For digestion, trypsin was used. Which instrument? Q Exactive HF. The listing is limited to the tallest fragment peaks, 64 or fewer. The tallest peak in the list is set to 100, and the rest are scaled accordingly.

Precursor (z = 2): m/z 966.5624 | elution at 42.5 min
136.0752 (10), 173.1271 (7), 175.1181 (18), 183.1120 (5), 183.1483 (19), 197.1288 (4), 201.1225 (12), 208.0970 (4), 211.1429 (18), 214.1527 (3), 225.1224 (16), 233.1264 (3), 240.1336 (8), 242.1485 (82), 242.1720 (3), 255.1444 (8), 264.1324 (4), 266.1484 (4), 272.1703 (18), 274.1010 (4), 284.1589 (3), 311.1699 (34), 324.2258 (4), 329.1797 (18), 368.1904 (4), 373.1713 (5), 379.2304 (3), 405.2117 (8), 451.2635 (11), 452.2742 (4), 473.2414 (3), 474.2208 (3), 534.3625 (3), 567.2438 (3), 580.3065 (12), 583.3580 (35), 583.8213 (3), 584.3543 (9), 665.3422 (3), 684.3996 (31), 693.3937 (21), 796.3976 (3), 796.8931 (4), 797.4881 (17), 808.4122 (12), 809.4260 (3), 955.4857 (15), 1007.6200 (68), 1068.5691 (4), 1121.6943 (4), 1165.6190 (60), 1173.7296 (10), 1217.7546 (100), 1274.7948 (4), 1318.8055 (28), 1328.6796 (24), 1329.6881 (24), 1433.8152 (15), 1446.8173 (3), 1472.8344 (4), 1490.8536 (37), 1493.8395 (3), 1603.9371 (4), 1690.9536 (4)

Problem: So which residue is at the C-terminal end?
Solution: Arginine (R)

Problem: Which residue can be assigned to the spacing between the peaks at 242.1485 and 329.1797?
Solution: Measured gap 87.0312 versus residue mass 87.0320: a match to serine (S).

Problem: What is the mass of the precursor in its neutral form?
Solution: Take the m/z, subtract 1.00728, multiply what remains by 2, and you get 1931.110 Da.

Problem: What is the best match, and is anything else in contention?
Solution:
1. GAISLGDTPLPIITPTLPR (99%)

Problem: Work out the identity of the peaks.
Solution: [(175.1181, "y1 +R"), (272.1703, "y2 +P"), (583.3580, "y5 +PTL"), (684.3996, "y6 +T"), (797.4881, "y7 +I"), (1007.6200, "y9 +PI"), (1217.7546, "y11 +PL"), (1318.8055, "y12 +T"), (1433.8152, "y13 +D"), (1490.8536, "y14 +G"), (1603.9371, "y15 +L"), (1690.9536, "y16 +S"), (242.1485, "b3 +GAI"), (329.1797, "b4 +S"), (1446.8173, "b15"), (255.1444, "y2-NH3"), (1472.8344, "y14-H2O"), (311.1699, "b4-H2O"), (214.1527, "a3"), (173.1271, "IS-CO internal"), (183.1120, "IS-H2O internal"), (183.1483, "PL-CO internal"), (201.1225, "IS internal"), (211.1429, "PL internal"), (274.1010, "GDT internal"), (324.2258, "LPI internal"), (373.1713, "SLGD internal"), (534.3625, "PLPII internal")]